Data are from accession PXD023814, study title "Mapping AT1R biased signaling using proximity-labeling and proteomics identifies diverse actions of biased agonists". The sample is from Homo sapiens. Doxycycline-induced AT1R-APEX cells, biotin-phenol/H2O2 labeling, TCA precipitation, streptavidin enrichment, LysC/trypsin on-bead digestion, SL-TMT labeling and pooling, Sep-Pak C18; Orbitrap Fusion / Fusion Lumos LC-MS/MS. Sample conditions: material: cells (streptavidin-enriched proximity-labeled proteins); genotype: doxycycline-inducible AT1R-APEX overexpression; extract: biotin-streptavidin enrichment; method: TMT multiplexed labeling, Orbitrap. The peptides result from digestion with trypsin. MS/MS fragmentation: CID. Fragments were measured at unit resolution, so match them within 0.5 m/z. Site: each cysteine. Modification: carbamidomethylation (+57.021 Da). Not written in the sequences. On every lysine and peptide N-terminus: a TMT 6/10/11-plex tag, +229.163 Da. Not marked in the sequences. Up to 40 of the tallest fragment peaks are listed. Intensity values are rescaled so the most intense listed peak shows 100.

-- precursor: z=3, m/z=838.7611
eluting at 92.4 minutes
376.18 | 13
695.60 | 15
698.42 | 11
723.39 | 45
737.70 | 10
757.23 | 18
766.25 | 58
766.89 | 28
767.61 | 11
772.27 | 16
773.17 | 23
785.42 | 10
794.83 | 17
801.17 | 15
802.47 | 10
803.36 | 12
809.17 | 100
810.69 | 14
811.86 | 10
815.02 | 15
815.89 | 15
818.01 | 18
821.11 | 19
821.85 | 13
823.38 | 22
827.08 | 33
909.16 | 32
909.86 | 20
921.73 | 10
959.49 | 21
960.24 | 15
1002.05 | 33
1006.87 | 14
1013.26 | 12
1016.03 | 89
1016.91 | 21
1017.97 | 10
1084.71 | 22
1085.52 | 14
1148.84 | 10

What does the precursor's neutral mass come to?
A neutral mass of 2513.261 Da follows from (m/z − 1.00728) × 3.

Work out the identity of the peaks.
698.42  y6
815.02  y14^2+
794.83  b12^2+
909.16  b14^2+ +LD
959.49  b15^2+ +T
1016.03  b16^2+ +L
1084.71  b17^2+ +H
723.39  b17^3+
809.17  b19^3+ +EQ

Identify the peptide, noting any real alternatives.
DVAEEIANYRPTLDTLHEQA, probability 99%

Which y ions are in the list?
y6 and y14.

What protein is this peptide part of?
Spectrin beta chain, non-erythrocytic 1 (SPTBN1, Q01082), residues 788 to 807.

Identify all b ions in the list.
b12, b14, b15, b16, b17 and b19.